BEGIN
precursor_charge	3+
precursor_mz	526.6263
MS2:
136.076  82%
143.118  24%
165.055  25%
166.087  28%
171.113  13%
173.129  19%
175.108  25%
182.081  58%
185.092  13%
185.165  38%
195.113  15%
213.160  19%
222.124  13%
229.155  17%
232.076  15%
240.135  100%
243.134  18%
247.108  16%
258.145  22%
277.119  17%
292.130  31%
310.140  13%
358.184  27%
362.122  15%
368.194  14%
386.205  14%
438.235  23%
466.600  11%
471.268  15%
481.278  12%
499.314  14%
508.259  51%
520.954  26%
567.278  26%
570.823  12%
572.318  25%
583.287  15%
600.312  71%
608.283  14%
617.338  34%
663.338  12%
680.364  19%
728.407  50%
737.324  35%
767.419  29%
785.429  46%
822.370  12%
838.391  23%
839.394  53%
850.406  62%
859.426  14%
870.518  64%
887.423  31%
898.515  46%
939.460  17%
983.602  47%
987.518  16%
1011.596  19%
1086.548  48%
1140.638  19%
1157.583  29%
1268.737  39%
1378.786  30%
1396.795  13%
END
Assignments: imm Y at 136.076; b5+ at 600.312; a8+ at 870.518; y1+ at 182.081; b6+ at 728.407; a9+ at 983.602; b7+ at 785.429; b8+ at 898.515; b11+ at 1268.737; y2-H2O+ at 292.130; b12-H2O+ at 1378.786; b7-H2O+ at 767.419; b3+ at 358.184; y4+ at 567.278; prec-NH3+++ at 520.954; a5+ at 572.318; y3+ at 438.235; b9+ at 1011.596; y5+ at 680.364; b10+ at 1140.638; b4+ at 471.268; b5-NH3+ at 583.287; internal-EKQ at 386.205; internal-EKQ-H2O at 368.194; y2+ at 310.140; b12+ at 1396.795; y5-NH3+ at 663.338; b10++ at 570.823
ID: NSRIEKGLIEKQY
Confidence in the match: 99%
PTMs: none | Elemental formula: C69H116N20O22 | Calculated monoisotopic mass: 1576.8573 Da | Error: -0.1 ppm | Intensity explained: 49% | Measured neutral mass: 1576.857 Da

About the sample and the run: Sample from Caenorhabditis elegans. Sample conditions: strain: syp-4::ha(ie29); gfp::cosa-1(meIs8); genotype: HA-tagged SYP-4, GFP-tagged COSA-1; material: meiotic nuclei from germline; time: young adult (48 hours after L1); medium: peptone-enriched nematode growth medium with E. coli OP50; treatment: bait: anti-HA antibody (SYP-4::HA); extract: anti-HA immunoprecipitation, in-gel digestion. Cleaved with chymotrypsin.